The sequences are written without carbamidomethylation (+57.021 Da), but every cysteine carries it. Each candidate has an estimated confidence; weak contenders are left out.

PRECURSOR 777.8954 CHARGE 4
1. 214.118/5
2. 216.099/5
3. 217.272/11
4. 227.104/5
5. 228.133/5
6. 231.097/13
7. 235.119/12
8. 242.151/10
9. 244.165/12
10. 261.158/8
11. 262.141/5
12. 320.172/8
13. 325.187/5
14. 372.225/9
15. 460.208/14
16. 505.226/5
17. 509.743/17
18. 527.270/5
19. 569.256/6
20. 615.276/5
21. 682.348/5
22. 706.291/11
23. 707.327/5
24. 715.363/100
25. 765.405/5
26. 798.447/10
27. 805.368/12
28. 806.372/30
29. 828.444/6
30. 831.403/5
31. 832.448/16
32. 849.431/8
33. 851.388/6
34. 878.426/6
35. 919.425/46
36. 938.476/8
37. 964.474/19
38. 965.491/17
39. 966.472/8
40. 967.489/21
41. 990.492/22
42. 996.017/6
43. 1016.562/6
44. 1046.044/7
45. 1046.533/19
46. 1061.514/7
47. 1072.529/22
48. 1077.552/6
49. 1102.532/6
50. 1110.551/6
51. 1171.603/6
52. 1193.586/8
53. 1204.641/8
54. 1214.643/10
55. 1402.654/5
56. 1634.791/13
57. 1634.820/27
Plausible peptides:
1. YRPECVNVTEILPHWLSWLPLNEDK (prob. 90%)
PTMs: only the fixed ones
Molecular formula: C143H214N36O40S
Theoretical neutral mass: 3107.5539 Da
Precursor error: -0.4 ppm
Bond coverage: 11 of 24
Protein match: Importin-5 (kpnb3, B8JHR9)
Position in protein: 978-1002
Order taken from the database: Y1-R2, P3-C5, T9-L12, P13-W15, L16-W18, P20-L21, N22-E23, D24-K25
Ions assigned:
y6: 715.363
y13: 1634.820
b8^2+: 509.743
b7^2+: 460.208
b6: 805.368
b5: 706.291
y10: 1214.643
b2: 320.172
y17^2+: 1046.044
int. PLNED: 569.256
y7: 828.444
y4: 505.226
int. PLN: 325.187
y2: 262.141

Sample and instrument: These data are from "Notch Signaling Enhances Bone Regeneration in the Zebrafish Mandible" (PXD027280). The sample analysed here came from Danio rerio. Sample conditions: material: regenerating mandible tissue. The digestion used trypsin. Mass spectrometer used: Q Exactive HF. The software merged each recognised isotope cluster into one peak at charge 1.